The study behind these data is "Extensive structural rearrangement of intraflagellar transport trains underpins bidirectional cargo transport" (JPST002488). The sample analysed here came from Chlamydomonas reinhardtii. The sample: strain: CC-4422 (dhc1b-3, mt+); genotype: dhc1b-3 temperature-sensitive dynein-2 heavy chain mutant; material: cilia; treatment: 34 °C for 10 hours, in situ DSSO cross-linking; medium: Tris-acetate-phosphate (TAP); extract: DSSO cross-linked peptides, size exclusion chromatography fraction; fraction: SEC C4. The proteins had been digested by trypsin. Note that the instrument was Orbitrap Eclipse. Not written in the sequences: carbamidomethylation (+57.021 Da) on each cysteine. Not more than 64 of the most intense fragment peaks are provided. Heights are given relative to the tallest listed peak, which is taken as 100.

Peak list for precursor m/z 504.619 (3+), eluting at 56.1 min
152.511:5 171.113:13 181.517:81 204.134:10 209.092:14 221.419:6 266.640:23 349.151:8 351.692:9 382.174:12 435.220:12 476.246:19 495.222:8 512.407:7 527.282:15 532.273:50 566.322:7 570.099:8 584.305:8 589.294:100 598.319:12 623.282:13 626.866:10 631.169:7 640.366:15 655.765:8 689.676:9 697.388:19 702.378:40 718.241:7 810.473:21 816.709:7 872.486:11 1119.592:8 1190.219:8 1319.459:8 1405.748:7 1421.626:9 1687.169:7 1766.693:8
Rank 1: AVAGEVLGILGPSGSGK
Conf.: confident
Modified residues: none
Taxon: Chlamydomonas reinhardtii
Observed mass: 1510.835 Da
Interpreted peaks:
152.511 5 ?
171.113 13 b2
181.517 81 ?
204.134 10 y2
209.092 14 ?
221.419 6 ?
266.640 23 y6(2+)
349.151 8 ?
351.692 9 y8(2+)
382.174 12 ?
435.220 12 y5
476.246 19 ?
495.222 8 ?
512.407 7 ?
527.282 15 b6
532.273 50 y6
566.322 7 ?
570.099 8 ?
584.305 8 ?
589.294 100 y7
598.319 12 ?
623.282 13 ?
626.866 10 ?
631.169 7 ?
640.366 15 b7
655.765 8 ?
689.676 9 ?
697.388 19 b8
702.378 40 y8
718.241 7 ?
810.473 21 b9
816.709 7 ?
872.486 11 y10
1119.592 8 ?
1190.219 8 ?
1319.459 8 ?
1405.748 7 ?
1421.626 9 ?
1687.169 7 ?
1766.693 8 ?